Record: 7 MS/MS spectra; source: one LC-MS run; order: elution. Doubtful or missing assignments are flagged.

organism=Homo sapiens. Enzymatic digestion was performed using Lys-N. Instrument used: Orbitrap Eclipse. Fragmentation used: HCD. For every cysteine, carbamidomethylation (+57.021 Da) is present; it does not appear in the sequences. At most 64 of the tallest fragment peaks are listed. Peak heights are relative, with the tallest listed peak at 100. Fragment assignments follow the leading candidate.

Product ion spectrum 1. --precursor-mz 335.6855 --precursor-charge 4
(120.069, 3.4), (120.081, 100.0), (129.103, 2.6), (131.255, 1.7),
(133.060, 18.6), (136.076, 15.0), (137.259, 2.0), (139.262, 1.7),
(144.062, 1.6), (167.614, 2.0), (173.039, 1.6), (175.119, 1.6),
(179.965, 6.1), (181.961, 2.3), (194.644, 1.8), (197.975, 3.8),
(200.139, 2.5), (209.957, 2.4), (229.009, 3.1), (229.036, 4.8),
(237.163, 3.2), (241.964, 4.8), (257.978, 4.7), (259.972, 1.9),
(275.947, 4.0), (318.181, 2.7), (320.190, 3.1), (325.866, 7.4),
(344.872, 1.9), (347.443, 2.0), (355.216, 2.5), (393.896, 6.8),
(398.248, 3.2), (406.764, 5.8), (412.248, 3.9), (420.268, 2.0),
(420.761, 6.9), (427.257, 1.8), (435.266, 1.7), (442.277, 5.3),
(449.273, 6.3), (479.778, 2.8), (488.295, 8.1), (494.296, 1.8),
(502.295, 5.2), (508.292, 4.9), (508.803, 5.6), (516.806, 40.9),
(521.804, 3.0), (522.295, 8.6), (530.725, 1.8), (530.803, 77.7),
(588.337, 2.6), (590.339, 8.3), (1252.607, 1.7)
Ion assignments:
y2	133.060
b7^2	420.761
b8^2	502.295
b9^2	530.803
b6-H2O^2	355.216
b7-NH3^2	412.248
b9-H2O^2	521.804
b9-NH3^2	522.295
immonium F	120.081
immonium Y	136.076
What it could be:
- KRQGRTLYGFGG	good, 90%
Elemental formula: C59H94N20O16
Calculated monoisotopic mass: 1338.7157 Da
Taxon: Homo sapiens
Stretches of unproven order: K1-L7

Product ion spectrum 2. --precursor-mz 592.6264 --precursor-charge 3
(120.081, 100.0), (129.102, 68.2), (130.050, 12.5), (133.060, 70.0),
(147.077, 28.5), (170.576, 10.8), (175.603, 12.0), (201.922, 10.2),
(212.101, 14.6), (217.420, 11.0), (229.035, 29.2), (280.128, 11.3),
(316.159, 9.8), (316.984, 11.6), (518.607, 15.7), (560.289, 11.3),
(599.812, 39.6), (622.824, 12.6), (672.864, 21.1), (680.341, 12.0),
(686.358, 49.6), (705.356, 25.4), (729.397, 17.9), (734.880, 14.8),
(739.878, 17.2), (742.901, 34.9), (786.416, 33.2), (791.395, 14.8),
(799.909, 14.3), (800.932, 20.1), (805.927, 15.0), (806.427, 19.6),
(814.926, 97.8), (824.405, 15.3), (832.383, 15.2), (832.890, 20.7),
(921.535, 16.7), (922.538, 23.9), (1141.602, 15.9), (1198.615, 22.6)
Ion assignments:
y1	133.060
y2	280.128
b11	1141.602
b12	1198.615
b12^2	599.812
b14^2	705.356
b15-H2O^2	739.878
immonium F	120.081
What it could be:
- KNIGRDTPTSAGPNSFN	good, 90%
Elemental formula: C74H118N24O27
Calculated monoisotopic mass: 1774.8598 Da
Taxon: Homo sapiens
Stretches of unproven order: K1-A11, P13-N14

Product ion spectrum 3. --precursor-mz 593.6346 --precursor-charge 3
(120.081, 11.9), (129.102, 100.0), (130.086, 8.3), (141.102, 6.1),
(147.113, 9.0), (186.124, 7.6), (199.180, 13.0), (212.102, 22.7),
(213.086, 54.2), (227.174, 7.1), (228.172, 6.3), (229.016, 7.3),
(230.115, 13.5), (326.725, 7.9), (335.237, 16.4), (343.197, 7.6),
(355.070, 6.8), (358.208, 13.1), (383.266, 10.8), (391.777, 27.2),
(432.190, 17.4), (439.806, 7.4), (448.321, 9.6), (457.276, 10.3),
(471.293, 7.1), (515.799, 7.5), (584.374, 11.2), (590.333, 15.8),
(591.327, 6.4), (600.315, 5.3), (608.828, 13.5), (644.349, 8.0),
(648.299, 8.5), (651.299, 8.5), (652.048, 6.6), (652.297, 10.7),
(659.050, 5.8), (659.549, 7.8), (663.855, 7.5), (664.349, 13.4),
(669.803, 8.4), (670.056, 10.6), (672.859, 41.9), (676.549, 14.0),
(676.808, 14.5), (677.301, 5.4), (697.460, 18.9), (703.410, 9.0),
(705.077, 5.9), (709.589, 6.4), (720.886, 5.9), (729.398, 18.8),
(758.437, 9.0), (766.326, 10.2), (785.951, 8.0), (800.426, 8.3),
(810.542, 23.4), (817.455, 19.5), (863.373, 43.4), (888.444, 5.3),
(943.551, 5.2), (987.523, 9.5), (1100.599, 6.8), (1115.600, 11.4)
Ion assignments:
y1	147.113
y6	651.299
y7	766.326
y8	863.373
y8^2	432.190
b6	590.333
b7	703.410
b8	817.455
y1-H2O	129.102
y1-NH3	130.086
b8-NH3	800.426
immonium F	120.081
What it could be:
- KFSGAVLNVPDTSDNSK	good, 90%
Elemental formula: C76H123N21O28
Calculated monoisotopic mass: 1777.8846 Da
Taxon: Homo sapiens
Stretches of unproven order: K1-V6, T12-S16

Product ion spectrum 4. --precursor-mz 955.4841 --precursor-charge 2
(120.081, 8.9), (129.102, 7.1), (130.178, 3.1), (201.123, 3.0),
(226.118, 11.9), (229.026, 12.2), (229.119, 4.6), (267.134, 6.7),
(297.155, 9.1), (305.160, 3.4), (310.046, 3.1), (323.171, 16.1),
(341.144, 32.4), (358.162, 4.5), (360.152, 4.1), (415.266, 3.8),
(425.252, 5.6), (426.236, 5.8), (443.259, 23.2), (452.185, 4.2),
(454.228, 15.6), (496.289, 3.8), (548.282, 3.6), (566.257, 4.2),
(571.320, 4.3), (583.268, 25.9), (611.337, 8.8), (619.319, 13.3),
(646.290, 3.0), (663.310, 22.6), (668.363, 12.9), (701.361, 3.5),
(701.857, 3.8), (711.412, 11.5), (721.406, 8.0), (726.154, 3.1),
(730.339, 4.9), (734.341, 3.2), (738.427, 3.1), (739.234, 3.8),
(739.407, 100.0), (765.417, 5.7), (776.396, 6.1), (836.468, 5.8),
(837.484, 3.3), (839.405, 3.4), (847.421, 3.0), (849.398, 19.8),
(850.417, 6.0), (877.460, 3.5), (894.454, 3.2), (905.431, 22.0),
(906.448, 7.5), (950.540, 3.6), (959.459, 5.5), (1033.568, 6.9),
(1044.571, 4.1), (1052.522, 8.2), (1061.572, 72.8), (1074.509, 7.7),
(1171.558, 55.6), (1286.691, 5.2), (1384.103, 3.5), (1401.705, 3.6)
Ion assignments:
y2	267.134
y7	849.398
y9	1074.509
y10	1171.558
b5	443.259
b8	668.363
b9	739.407
b10	836.468
b12	1061.572
b14	1286.691
b15	1401.705
b15^2	701.361
y6-H2O	734.341
y8-H2O	959.459
b5-H2O	425.252
b5-NH3	426.236
b9-H2O	721.406
a5	415.266
a9	711.412
internal DL-CO	201.123
internal PQ	226.118
internal DL	229.119
internal APAG	297.155
internal PPQ	323.171
internal PQD	341.144
internal DLE	358.162
internal PQDL	454.228
internal PPQPQ	548.282
internal PQPQD	566.257
internal PQDLE	583.268
internal PPQPQD	663.310
internal PQDLEF	730.339
immonium F	120.081
b15^2 iso1	701.857
What it could be:
- KATAAPAGAPPQPQDLEFT	good, 90%
Elemental formula: C85H132N22O28
Calculated monoisotopic mass: 1908.9581 Da
Taxon: Homo sapiens
Stretches of unproven order: K1-A5, P6-G8, P11-Q12, P13-Q14, L16-E17, F18-T19

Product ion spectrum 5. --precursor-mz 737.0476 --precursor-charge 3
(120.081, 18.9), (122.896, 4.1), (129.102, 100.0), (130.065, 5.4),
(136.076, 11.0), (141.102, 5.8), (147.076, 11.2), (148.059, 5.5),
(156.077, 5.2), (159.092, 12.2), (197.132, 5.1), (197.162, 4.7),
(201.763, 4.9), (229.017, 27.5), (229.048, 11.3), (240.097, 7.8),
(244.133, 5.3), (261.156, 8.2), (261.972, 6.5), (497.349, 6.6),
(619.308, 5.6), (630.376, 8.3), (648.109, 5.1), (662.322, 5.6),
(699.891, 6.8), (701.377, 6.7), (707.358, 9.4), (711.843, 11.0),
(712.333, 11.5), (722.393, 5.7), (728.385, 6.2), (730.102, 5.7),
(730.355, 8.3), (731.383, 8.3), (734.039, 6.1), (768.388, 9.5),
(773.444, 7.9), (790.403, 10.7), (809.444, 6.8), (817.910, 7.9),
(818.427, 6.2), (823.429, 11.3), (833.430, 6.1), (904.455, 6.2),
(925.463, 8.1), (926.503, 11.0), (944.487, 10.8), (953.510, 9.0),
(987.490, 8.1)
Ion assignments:
y2	261.156
y14^2	773.444
b13^2	711.843
b14^2	768.388
b15^2	817.910
b17^2	925.463
y2-NH3	244.133
parent-NH3^3	731.383
immonium F	120.081
What it could be:
- KEM(ox)SGDVRDAFVAIVQSVKN	good, 90%
Elemental formula: C94H157N27O32S
Calculated monoisotopic mass: 2208.1209 Da
Taxon: Homo sapiens
Stretches of unproven order: K1-D6, V7-A13, Q16-S17, K19-N20

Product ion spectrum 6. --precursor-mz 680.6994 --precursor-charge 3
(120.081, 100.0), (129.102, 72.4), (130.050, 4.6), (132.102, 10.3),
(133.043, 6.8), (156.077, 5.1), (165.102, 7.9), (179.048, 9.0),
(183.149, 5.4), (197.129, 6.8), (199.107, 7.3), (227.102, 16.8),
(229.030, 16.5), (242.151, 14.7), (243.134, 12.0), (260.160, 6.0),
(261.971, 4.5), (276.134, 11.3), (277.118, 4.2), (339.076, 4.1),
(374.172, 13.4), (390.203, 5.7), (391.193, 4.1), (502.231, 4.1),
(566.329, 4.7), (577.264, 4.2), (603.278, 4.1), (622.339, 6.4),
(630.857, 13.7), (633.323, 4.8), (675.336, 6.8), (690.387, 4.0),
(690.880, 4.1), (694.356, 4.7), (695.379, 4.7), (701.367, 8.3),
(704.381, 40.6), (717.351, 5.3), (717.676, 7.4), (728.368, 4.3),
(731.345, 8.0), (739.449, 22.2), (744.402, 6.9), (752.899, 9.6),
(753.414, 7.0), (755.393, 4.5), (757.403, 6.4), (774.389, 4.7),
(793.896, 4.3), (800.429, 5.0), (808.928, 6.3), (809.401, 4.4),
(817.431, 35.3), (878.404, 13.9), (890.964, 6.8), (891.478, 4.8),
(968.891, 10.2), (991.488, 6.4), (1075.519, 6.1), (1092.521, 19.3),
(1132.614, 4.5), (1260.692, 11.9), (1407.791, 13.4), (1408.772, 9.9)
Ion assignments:
y1	132.102
y2	260.160
y5	633.323
b2^2	129.102
b10^2	566.329
b11	1260.692
b11^2	630.857
b12^2	704.381
b14^2	817.431
b15^2	890.964
y2-H2O	242.151
y2-NH3	243.134
y3-NH3	390.203
b11-NH3^2	622.339
b12-H2O^2	695.379
b13-NH3^2	744.402
internal PE-CO	199.107
internal PE	227.102
internal FQ	276.134
internal FE	277.118
internal EFP	374.172
internal PEFQ	502.231
immonium F	120.081
What it could be:
- KKLTGKDVNFEFPEFQL	firm, 99%
Elemental formula: C96H146N22O27
Calculated monoisotopic mass: 2039.0728 Da
Taxon: Homo sapiens
Stretches of unproven order: L3-F10, P13-E14

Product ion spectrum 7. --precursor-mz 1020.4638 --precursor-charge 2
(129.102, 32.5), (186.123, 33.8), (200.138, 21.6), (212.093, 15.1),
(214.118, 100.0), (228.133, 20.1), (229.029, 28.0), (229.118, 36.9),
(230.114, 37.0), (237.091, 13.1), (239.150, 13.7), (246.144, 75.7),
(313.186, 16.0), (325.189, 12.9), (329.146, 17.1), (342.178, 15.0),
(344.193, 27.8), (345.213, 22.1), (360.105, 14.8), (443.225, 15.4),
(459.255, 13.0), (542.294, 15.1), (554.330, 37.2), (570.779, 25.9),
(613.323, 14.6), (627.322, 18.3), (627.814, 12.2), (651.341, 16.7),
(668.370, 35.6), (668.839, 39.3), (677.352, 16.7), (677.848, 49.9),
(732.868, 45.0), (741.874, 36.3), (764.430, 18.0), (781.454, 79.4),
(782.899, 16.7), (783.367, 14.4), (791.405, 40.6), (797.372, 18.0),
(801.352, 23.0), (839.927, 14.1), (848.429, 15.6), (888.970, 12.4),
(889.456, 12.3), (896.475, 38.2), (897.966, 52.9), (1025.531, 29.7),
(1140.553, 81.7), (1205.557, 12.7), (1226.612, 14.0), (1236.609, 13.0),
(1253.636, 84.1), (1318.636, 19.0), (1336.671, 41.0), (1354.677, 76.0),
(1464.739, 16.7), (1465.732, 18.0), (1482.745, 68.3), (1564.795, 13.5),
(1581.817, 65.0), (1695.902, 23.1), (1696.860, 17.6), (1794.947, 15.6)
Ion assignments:
y2	237.091
b12	1205.557
b13	1318.636
b8-H2O	797.372
What it could be:
- KELGGESNFGDALLDAGESM	tentative, 60%
Probably mixed in: KQSPINIDEDLTQVNVNL [z=2] - y2 246.144, b3 344.193, y3 345.213, y4 459.255, b5 554.330, b6 668.370, b7 781.454, b9 1025.531, b10 1140.553, b11 1253.636, b12 1354.677, b13 1482.745, b14 1581.817